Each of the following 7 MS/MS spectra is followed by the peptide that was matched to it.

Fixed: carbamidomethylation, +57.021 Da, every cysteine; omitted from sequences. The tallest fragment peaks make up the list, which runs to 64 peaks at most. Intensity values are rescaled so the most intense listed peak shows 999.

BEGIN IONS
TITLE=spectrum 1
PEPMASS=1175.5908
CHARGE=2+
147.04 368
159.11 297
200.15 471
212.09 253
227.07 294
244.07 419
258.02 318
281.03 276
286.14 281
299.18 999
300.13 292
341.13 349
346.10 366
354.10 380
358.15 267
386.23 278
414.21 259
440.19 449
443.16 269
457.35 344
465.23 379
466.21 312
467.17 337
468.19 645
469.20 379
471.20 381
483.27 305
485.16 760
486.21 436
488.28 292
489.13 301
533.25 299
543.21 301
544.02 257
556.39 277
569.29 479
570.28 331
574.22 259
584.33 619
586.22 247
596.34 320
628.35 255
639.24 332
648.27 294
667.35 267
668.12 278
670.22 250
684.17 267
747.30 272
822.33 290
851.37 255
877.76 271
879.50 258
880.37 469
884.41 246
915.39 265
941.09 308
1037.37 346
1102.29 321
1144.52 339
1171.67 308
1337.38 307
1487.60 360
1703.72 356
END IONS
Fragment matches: 147.04 [y1]; 159.11 [imm. W]; 200.15 [b2]; 281.03 [b3-H2O]; 299.18 [b3]; 467.17 [b4-H2O]; 468.19 [b4-NH3]; 485.16 [b4]; 556.39 [a5 or y5-H2O]; 574.22 [y5]; 584.33 [b5]; 851.37 [b8]; 884.41 [y17(2+)]; 1171.67 [y10]
Proposed peptides: {"QAVWVPGLGSAIAYM[Oxidation]DTQDIAK": "90%"}
Molecular formula: C105H164N26O33S | Calculated monoisotopic mass: 2349.1675 Da | Mass error: -0.2 ppm | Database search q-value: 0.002 | Protein: NmrA-like (Tery_3162, Q10ZN4) | Position in protein: 163-184 | Species: Trichodesmium erythraeum

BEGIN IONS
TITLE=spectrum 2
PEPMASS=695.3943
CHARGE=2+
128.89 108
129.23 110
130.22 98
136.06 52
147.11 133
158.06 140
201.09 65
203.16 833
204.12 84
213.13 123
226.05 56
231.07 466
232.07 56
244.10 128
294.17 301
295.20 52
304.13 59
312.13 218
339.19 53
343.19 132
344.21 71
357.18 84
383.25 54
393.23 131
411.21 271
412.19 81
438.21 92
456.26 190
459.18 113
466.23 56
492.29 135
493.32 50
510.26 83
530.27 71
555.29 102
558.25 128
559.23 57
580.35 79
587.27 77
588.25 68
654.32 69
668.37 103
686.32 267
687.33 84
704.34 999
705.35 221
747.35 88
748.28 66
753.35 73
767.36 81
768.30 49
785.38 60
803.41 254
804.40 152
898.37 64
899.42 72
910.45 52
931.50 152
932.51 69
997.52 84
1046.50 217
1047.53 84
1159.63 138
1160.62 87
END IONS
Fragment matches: 147.11 [y1]; 203.16 [a2]; 213.13 [b2-H2O]; 231.07 [b2]; 294.17 [y2]; 393.23 [y3]; 459.18 [b4]; 466.23 [y8(2+)]; 492.29 [y4]; 493.32 [y4 isotope]; 580.35 [y10(2+)]; 587.27 [b5]; 668.37 [b6-H2O]; 704.34 [y6]; 705.35 [y6 isotope]; 785.38 [y7-H2O]; 803.41 [y7]; 804.40 [y7 isotope]; 898.37 [b8]; 931.50 [y8]; 932.51 [y8 isotope]; 997.52 [b9]; 1046.50 [y9]; 1047.53 [y9 isotope]; 1159.63 [y10]; 1160.62 [y10 isotope]
Proposed peptides: {"MVIDKVPDVVFK": "99%"}
Molecular formula: C65H108N14O17S | Calculated monoisotopic mass: 1388.7738 Da | Mass error: +0.2 ppm | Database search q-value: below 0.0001 | Protein: Glutathione-dependent peroxiredoxin (Tery_0162, Q11A18) | Position in protein: 1-12 | Species: Trichodesmium erythraeum

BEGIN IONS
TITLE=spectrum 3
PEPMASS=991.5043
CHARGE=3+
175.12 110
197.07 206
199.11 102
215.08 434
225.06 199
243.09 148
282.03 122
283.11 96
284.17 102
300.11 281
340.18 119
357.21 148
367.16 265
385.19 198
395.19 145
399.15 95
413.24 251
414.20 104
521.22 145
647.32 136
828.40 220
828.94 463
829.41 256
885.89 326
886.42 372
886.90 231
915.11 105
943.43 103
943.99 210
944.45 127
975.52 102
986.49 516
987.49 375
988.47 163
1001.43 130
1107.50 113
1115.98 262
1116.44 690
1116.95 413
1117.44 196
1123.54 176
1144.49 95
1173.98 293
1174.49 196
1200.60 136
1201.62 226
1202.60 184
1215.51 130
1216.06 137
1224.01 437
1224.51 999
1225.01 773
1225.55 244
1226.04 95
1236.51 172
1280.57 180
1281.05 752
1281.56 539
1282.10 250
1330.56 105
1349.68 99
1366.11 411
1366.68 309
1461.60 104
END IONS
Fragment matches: 175.12 [y1]; 215.08 [a2]; 225.06 [b2-H2O]; 243.09 [b2]; 282.03 [b3-H2O]; 300.11 [b3]; 385.19 [a4]; 395.19 [b4-H2O]; 413.24 [b4]; 647.32 [y5]; 828.94 [y13(2+)]; 886.42 [y14(2+)]; 943.99 [y15(2+)]; 944.45 [a9]; 986.49 [y8]; 987.49 [y8 isotope]; 1001.43 [y16(2+)]; 1116.44 [y18(2+)]; 1173.98 [y19(2+)]; 1174.49 [a11]; 1200.60 [y10]; 1224.51 [y20(2+)]; 1281.05 [y21(2+)]; 1366.11 [y23(2+)]
Proposed peptides: {"EIGLITDTEDDDRWLTLPNQPYIVR": "99%"}
Molecular formula: C132H206N34O44 | Calculated monoisotopic mass: 2971.4927 Da | Mass error: -0.6 ppm | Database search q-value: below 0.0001 | Protein: Serine phosphatase (Tery_5014, Q10UZ8) | Position in protein: 119-143 | Species: Trichodesmium erythraeum

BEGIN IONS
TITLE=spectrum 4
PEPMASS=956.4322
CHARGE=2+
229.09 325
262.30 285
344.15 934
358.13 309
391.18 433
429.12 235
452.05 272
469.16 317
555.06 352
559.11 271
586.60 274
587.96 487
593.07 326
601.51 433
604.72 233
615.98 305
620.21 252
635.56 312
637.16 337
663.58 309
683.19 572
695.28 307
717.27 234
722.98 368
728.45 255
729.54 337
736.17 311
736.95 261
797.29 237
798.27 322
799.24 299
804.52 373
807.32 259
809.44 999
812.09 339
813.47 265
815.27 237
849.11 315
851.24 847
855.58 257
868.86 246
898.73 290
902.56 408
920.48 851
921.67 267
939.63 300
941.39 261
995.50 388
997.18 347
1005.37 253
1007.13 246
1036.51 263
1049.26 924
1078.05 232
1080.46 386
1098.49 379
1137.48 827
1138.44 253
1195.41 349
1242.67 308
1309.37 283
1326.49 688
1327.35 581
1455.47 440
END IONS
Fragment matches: 229.09 [b2]; 262.30 [y2]; 344.15 [b3]; 391.18 [y3]; 429.12 [a4]; 683.19 [y5]; 728.45 [y12(2+)]; 797.29 [y6 or b7-NH3]; 997.18 [y8]; 1098.49 [y9]; 1309.37 [y11-NH3]; 1326.49 [y11]; 1327.35 [y11 isotope]; 1455.47 [y12]
Proposed peptides: {"VEDLENNTSLNYEESR": "99%"}
Molecular formula: C78H122N22O34 | Calculated monoisotopic mass: 1910.8494 Da | Mass error: +0.2 ppm | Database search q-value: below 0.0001 | Protein: Probable aspartoacylase (Tery_4698, Q10VR3) | Position in protein: 68-83 | Species: Trichodesmium erythraeum

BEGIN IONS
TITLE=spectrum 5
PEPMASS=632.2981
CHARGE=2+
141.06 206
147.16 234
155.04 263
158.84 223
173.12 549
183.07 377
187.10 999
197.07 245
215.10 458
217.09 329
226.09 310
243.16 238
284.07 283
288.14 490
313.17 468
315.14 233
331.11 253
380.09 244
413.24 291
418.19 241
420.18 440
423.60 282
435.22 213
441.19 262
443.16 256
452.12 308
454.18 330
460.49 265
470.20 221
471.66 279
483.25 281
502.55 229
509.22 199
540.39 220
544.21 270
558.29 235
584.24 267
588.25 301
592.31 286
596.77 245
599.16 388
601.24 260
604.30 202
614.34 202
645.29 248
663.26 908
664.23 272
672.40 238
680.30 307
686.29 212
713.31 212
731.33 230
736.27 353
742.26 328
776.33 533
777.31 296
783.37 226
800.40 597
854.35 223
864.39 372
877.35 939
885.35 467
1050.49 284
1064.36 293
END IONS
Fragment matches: 147.16 [y1]; 173.12 [a2]; 183.07 [b2-H2O]; 243.16 [y2-NH3]; 420.18 [y3]; 470.20 [b5-H2O]; 601.24 [b6]; 645.29 [y5-H2O]; 663.26 [y5]; 664.23 [y5 isotope]; 776.33 [y6]; 777.31 [y6 isotope]; 877.35 [y7]
Proposed peptides: {"EAGETIENCIK": "99%"}
Molecular formula: C51H86N14O21S | Calculated monoisotopic mass: 1262.5813 Da | Mass error: +0.3 ppm | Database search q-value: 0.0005 | Protein: 8-oxo-dGTP diphosphatase (Tery_4056, Q10XF6) | Position in protein: 43-53 | Species: Trichodesmium erythraeum

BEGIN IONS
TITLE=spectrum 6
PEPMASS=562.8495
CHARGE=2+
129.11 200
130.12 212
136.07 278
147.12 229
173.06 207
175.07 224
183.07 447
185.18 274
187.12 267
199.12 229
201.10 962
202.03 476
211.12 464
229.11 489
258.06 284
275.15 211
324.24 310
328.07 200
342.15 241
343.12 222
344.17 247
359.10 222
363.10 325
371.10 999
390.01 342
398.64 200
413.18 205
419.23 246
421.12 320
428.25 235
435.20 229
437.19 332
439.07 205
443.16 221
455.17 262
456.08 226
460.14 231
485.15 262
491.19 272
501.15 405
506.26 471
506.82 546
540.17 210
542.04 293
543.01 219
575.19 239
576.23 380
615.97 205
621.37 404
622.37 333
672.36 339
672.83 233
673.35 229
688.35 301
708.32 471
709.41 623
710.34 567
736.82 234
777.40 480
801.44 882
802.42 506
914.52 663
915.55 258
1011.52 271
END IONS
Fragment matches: 129.11 [y1-H2O]; 147.12 [y1]; 183.07 [a2]; 211.12 [b2]; 324.24 [b3]; 419.23 [b4-H2O]; 437.19 [b4]; 460.14 [y4]; 506.26 [y9(2+)]; 575.19 [y5]; 688.35 [y6]; 801.44 [y7]; 802.42 [y7 isotope]; 914.52 [y8]; 915.55 [y8 isotope]; 1011.52 [y9]
Proposed peptides: {"LPLLLDLAEK": "99%"}
Molecular formula: C53H93N11O15 | Calculated monoisotopic mass: 1123.6853 Da | Mass error: -0.7 ppm | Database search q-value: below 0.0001 | Protein: Putative 8-amino-7-oxononanoate synthase (bioF, Q119K2) | Position in protein: 191-200 | Species: Trichodesmium erythraeum

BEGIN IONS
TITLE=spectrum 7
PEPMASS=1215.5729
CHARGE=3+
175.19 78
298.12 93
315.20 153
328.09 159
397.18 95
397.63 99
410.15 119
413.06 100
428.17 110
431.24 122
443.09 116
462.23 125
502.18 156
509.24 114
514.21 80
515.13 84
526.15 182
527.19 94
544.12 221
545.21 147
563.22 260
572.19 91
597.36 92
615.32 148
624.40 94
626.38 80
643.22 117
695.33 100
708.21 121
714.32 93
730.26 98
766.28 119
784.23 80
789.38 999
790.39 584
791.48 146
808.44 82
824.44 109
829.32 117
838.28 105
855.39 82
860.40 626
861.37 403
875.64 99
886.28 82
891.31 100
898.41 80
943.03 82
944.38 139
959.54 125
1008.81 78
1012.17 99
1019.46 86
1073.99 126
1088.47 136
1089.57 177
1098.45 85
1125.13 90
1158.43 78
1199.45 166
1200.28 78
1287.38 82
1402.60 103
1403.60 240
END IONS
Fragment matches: 443.09 [b4-H2O]; 462.23 [y4]; 563.22 [y5]; 572.19 [b5-H2O]; 708.21 [b13(2+)]; 789.38 [y7]; 790.39 [y7 isotope]; 860.40 [y8]; 861.37 [y8 isotope]; 891.31 [b8]; 959.54 [y9]; 1019.46 [b9]; 1088.47 [y10 or a10]; 1098.45 [b10-H2O]; 1402.60 [y12]
Proposed peptides: {"EETTETEAKPAVEVQAEGEDVWQEVAPETSEVK": "90%"}
Molecular formula: C155H242N38O63 | Calculated monoisotopic mass: 3643.6901 Da | Mass error: +1.9 ppm | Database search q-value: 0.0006 | Protein: ATP-binding region, ATPase-like (Tery_4127, Q10X89) | Position in protein: 393-425 | Species: Trichodesmium erythraeum

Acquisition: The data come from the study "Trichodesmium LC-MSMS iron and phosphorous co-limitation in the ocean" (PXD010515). Source organism: Trichodesmium erythraeum IMS101. Recorded for this sample: strain: IMS101. Enzyme used for proteolysis: trypsin. Data were collected on Orbitrap Fusion. Expect fragment mass errors of up to 0.5 m/z.